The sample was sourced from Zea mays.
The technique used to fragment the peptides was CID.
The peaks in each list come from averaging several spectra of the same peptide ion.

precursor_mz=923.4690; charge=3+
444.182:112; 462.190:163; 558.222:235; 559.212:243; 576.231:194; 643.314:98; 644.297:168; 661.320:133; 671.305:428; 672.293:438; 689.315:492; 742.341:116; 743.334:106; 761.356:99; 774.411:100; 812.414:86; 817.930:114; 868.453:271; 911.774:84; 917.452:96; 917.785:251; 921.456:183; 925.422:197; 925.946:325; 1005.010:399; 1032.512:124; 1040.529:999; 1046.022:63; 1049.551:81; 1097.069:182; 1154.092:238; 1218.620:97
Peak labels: 444.18 [b4-18], 462.19 [b4], 558.22 [b5-18], 559.21 [b5-17], 576.23 [b5], 661.32 [a6], 671.31 [b6-18], 672.29 [b6-17], 689.32 [b6], 742.34 [b7-18], 743.33 [b7-17], 774.41 [y15^2], 812.41 [y23^3], 817.93 [y16^2], 868.45 [y17^2], 917.45 [p-18^3], 917.79 [p-17^3], 921.46 [y9], 1005.01 [y19^2], 1040.53 [y20^2], 1049.55 [y10], 1097.07 [y21^2], 1154.09 [y22^2]
Hits:
1. EGFQNIAC(+57.02)ITSGLQTVKPGTFESVGK, fairly high
Molecular formula: C121H194N32O40S
Calculated mass: 2767.3851 Da
Residues the ladder does not order: E1-F3, C8-I9, G12-V16, P18-K26